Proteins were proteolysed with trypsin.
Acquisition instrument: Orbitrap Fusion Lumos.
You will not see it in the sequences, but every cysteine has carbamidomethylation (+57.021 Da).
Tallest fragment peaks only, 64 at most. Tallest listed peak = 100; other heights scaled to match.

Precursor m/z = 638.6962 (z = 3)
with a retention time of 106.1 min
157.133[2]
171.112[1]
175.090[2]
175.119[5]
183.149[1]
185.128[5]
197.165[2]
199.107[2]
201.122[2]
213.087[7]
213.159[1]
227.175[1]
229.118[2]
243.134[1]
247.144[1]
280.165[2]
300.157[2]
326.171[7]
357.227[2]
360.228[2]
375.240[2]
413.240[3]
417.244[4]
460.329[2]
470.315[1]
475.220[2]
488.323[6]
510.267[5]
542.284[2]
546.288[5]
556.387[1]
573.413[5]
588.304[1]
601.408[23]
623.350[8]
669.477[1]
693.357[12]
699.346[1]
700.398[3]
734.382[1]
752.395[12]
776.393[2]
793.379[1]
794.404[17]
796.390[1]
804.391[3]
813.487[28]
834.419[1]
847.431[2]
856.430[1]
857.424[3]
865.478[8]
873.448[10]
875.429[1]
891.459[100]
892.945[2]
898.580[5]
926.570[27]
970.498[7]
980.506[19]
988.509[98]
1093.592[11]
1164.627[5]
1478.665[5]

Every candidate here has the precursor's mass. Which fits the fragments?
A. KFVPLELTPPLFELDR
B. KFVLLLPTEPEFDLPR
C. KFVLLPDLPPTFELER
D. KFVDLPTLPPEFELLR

KFVLLPDLPPTFELER, listed as C. Count of matched b and y ions: 2 for A, 6 for B, 12 for C and 3 for D.

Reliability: 99%
Interpreted peaks: 891.459 = y7; 988.509 = y8; 813.487 = b7; 926.570 = b8; 601.408 = b5; 794.404 = y6; 693.357 = y5; 873.448 = y7-H2O; 970.498 = y8-H2O; 326.171 = internal LPD; 213.087 = internal PD; 488.323 = b4; 175.119 = y1; 573.413 = a5; 898.580 = a8; 546.288 = y4; 417.244 = y3; 460.329 = a4; 229.118 = internal DL; 201.122 = internal DL-CO; 360.228 = internal FVL; 475.220 = internal PTFE; 199.107 = internal PT; 357.227 = b3-H2O; 375.240 = b3; 776.393 = y6-H2O; 243.134 = internal EL; 213.159 = internal VL; 247.144 = internal FV; 470.315 = b4-H2O; 227.175 = internal LL; 171.112 = internal PT-CO; 588.304 = internal PTFEL